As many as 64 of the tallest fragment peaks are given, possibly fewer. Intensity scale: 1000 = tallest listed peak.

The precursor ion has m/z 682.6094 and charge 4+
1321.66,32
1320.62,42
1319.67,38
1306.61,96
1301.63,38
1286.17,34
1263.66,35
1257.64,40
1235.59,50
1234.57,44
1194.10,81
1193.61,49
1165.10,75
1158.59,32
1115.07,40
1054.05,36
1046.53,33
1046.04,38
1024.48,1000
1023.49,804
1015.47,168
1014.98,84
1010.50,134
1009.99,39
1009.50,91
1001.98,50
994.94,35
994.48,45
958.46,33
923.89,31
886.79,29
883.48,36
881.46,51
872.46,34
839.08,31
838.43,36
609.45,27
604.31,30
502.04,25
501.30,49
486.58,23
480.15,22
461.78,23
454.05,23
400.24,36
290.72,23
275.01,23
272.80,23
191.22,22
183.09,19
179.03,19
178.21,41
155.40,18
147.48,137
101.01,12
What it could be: {"VVTPSHHPHTPLPTNQTPC(cam)PLGAIR": 0.90}
PTMs: carbamidomethylation on C19
Chemical formula: C120H191N37O34S
Share of listed intensity explained: 11%
Bonds covered: 7 of 24
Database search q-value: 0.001
Residues the ladder does not order: T3-S5, H7-P8, H9-P11, L12-L21, A23-R25
Identified fragments: z4 at 400.24, c5 at 501.30, c11++ at 604.31, z23+++ at 838.43, c8 at 872.46, y8 at 883.48, z19++ at 1046.04, c21++ at 1165.10, c22++ at 1193.61, c22++ iso1 at 1194.10

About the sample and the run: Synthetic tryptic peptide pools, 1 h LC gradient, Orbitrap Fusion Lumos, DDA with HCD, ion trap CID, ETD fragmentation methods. Recorded for this sample: run type: standard; material: synthetic tryptic peptide pool. These are ETD spectra. Material: synthetic peptides.